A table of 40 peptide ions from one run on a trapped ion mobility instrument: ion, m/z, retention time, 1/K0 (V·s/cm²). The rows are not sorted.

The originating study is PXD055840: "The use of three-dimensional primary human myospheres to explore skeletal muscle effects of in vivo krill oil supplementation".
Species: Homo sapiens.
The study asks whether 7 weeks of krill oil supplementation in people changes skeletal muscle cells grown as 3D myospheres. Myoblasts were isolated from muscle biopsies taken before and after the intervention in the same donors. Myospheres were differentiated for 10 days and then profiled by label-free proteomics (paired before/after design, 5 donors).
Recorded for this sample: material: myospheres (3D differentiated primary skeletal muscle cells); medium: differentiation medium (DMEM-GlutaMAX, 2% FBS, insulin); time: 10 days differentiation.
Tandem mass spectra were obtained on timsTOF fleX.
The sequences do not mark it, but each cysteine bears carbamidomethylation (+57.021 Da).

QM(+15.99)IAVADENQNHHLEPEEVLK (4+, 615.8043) RT 21.2 min; 1/K0 = 0.912
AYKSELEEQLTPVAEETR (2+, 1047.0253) RT 24.0 min; 1/K0 = 1.150
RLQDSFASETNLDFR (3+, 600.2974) RT 26.9 min; 1/K0 = 0.890
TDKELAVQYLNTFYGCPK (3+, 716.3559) RT 32.5 min; 1/K0 = 0.893
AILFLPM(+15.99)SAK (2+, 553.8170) RT 31.4 min; 1/K0 = 0.870
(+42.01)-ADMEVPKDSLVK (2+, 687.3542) RT 21.0 min; 1/K0 = 0.950
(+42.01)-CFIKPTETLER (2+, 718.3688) RT 29.9 min; 1/K0 = 0.965
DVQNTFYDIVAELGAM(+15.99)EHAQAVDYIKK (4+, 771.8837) RT 41.9 min; 1/K0 = 0.974
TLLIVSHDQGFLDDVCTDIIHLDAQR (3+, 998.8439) RT 39.6 min; 1/K0 = 1.179
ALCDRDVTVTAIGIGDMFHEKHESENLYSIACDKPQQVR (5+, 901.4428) RT 31.4 min; 1/K0 = 1.059
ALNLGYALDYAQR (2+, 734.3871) RT 33.0 min; 1/K0 = 1.008
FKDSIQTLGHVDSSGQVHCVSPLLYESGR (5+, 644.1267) RT 26.6 min; 1/K0 = 0.921
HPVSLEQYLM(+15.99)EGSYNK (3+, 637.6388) RT 28.3 min; 1/K0 = 0.870
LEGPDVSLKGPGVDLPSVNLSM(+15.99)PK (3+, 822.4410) RT 32.3 min; 1/K0 = 0.954
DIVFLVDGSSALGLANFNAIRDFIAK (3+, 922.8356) RT 42.1 min; 1/K0 = 1.145
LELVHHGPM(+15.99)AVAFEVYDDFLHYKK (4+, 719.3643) RT 34.4 min; 1/K0 = 0.916
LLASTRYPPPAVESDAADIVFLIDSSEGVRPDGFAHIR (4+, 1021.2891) RT 41.4 min; 1/K0 = 1.147
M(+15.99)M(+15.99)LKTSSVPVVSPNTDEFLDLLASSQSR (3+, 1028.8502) RT 40.6 min; 1/K0 = 1.154
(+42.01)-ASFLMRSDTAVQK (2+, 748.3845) RT 34.3 min; 1/K0 = 1.035
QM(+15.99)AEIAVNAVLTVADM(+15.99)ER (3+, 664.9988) RT 35.5 min; 1/K0 = 0.956
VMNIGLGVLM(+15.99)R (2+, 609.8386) RT 28.9 min; 1/K0 = 0.903
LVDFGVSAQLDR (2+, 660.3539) RT 29.9 min; 1/K0 = 0.940
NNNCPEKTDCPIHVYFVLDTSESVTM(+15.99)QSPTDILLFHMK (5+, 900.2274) RT 38.3 min; 1/K0 = 1.040
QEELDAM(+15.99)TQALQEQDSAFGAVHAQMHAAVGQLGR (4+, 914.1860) RT 31.8 min; 1/K0 = 1.064
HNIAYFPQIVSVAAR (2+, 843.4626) RT 31.8 min; 1/K0 = 1.066
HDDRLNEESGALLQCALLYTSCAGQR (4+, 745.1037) RT 35.7 min; 1/K0 = 0.950
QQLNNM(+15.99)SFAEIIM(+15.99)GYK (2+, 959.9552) RT 34.2 min; 1/K0 = 1.118
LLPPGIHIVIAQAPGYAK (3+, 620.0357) RT 32.6 min; 1/K0 = 0.895
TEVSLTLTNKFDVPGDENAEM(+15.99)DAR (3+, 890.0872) RT 29.5 min; 1/K0 = 0.942
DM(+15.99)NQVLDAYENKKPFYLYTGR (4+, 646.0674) RT 30.3 min; 1/K0 = 0.889
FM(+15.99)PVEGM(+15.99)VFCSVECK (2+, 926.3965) RT 28.2 min; 1/K0 = 1.084
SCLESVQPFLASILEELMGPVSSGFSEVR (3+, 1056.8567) RT 42.2 min; 1/K0 = 1.073
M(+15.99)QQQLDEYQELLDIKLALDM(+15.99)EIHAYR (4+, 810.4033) RT 40.7 min; 1/K0 = 1.010
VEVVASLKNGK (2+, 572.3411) RT 19.5 min; 1/K0 = 0.881
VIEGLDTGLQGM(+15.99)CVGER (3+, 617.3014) RT 25.3 min; 1/K0 = 0.854
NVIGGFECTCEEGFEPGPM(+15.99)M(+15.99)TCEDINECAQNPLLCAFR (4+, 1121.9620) RT 39.7 min; 1/K0 = 0.999
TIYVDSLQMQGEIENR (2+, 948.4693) RT 29.6 min; 1/K0 = 1.114
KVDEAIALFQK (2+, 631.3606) RT 25.3 min; 1/K0 = 0.916
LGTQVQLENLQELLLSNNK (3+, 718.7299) RT 40.1 min; 1/K0 = 0.923
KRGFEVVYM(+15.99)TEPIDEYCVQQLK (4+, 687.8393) RT 28.0 min; 1/K0 = 0.903